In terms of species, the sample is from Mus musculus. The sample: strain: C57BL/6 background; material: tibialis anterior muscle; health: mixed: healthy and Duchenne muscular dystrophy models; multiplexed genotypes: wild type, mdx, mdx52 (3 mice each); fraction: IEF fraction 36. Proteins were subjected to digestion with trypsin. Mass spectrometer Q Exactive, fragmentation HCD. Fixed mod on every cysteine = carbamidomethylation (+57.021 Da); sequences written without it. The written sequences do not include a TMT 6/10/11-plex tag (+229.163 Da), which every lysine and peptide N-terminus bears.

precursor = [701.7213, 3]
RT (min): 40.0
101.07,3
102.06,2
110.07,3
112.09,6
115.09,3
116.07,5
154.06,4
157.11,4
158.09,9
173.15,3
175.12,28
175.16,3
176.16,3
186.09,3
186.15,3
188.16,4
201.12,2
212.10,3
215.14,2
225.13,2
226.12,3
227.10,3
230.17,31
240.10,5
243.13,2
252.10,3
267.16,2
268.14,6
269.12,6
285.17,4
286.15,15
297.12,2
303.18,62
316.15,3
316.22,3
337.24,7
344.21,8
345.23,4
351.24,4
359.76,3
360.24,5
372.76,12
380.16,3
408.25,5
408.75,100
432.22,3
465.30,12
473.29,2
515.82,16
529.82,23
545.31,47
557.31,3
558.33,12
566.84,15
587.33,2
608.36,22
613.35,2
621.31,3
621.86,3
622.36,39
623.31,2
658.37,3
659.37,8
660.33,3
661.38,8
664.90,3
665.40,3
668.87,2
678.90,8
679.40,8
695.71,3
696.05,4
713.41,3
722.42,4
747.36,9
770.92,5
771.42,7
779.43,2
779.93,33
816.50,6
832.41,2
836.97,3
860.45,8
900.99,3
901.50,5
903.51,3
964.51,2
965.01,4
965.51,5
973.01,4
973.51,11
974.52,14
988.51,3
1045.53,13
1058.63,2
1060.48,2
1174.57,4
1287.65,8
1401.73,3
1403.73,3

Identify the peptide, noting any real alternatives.
NKDLEGQLSDLEQR
Conf.: very strong
Other candidates: none found

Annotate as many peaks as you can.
[(175.12, "y1"), (303.18, "y2"), (432.22, "y3"), (545.31, "y4"), (660.33, "y5"), (747.36, "y6"), (860.45, "y7"), (988.51, "y8"), (1045.53, "y9"), (1174.57, "y10"), (1287.65, "y11"), (344.21, "b1"), (351.24, "b2²⁺"), (816.50, "b3"), (408.75, "b3²⁺"), (465.30, "b4²⁺"), (1058.63, "b5"), (529.82, "b5²⁺"), (558.33, "b6²⁺"), (622.36, "b7²⁺"), (678.90, "b8²⁺"), (722.42, "b9²⁺"), (779.93, "b10²⁺"), (900.99, "b12²⁺"), (157.11, "y1-H2O"), (158.09, "y1-NH3"), (285.17, "y2-H2O"), (286.15, "y2-NH3"), (613.35, "b7-H2O²⁺"), (713.41, "b9-H2O²⁺"), (770.92, "b10-H2O²⁺"), (771.42, "b10-NH3²⁺"), (316.22, "a1"), (695.71, "prec-H2O³⁺"), (696.05, "prec-NH3³⁺"), (186.09, "int. GQ"), (201.12, "int. LS"), (215.14, "int. LE-CO"), (243.13, "int. LE"), (316.15, "int. LSD"), (473.29, "int. KD"), (101.07, "Q immonium"), (102.06, "E immonium"), (112.09, "R-NH3 immonium"), (230.17, "cleaved tag"), (679.40, "b8²⁺ M+1"), (901.50, "b12²⁺ M+1")]

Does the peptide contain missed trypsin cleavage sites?
1, C-terminal to K2.